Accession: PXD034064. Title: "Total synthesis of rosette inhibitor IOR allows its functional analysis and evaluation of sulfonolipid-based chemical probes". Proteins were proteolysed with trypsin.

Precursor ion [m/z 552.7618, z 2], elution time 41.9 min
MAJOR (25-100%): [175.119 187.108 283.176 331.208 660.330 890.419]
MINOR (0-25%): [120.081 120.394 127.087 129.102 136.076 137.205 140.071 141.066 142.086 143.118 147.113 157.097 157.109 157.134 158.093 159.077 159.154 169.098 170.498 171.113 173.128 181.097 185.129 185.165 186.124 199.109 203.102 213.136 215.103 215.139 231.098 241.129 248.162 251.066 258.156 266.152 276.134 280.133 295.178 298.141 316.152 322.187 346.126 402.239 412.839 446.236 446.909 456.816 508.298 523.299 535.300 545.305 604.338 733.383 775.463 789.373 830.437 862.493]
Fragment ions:
175.119: y1 +R
331.208: y3 +GV
446.236: y4 +D
545.305: y5 +V
660.330: y6 +D
789.373: y7 +E
890.419: y8 +T
215.103: b2 +DV
316.152: b3 +T
157.109: y1-H2O
158.093: y1-NH3
298.141: b3-H2O
187.108: a2
129.102: int. GV-CO
157.097: int. GV
203.102: int. TE-CO
231.098: int. TE
346.126: int. TED
Suggested sequence: DVTEDVDGVR (prob. 99%)
Molecular formula: C44H73N13O20 | Calculated mass: 1103.5095 Da | Precursor error: -0.4 ppm | Intensity explained: 54% | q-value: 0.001 | Protein: Intraflagellar transport protein 140 (PTSG_10740, F2UQ88) | Species: Salpingoeca rosetta | Precursor neutral mass: 1103.509 Da | Order taken from the database: D1-V2, G8-V9